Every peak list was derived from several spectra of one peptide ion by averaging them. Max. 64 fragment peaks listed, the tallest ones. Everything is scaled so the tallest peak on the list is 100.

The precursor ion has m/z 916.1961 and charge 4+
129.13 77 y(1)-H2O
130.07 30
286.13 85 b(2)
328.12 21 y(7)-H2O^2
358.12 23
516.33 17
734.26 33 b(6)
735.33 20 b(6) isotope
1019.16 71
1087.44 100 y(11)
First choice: VWAETFYAMAENN[Deamidated]VM[Oxidation]FEGILLKPSMVTPGAEAK 20%; VWAETFYAMAEN[Deamidated]NVM[Oxidation]FEGILLKPSMVTPGAEAK 20%; VWAETFYAM[Oxidation]AEN[Deamidated]NVMFEGILLKPSMVTPGAEAK 15%; other 45%

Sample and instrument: Organism of origin: Zea mays. Dissociation method: HCD. Fragment masses are of low resolution, good to about 0.5 m/z.